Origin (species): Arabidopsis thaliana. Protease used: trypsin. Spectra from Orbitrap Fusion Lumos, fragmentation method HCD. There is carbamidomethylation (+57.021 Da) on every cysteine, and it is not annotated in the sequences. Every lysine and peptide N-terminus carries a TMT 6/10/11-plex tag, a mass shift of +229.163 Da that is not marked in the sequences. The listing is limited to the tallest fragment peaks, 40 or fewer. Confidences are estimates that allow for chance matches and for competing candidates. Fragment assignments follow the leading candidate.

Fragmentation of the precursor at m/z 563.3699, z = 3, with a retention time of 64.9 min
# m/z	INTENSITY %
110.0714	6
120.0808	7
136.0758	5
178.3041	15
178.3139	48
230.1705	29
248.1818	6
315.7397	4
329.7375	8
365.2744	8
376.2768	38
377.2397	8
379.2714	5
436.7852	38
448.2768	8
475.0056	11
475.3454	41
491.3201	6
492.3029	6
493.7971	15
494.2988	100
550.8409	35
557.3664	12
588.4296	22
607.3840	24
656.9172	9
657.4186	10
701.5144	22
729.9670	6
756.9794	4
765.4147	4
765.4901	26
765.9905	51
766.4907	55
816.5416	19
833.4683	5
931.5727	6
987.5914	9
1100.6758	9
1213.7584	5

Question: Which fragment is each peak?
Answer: [(230.1705, "whole tag"), (329.7375, "b2++"), (376.2768, "y1+"), (379.2714, "b3++"), (436.7852, "b4++"), (475.3454, "y2+"), (494.2988, "b5++"), (550.8409, "b6++"), (557.3664, "prec-H2O+++"), (588.4296, "y3+"), (607.3840, "b7++"), (656.9172, "b8++"), (657.4186, "b8++ 13C"), (701.5144, "y4+"), (816.5416, "y5+"), (931.5727, "y6+"), (987.5914, "b5+"), (1100.6758, "b6+"), (1213.7584, "b7+")]

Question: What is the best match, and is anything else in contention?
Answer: KAVDDLIVK, probability 99%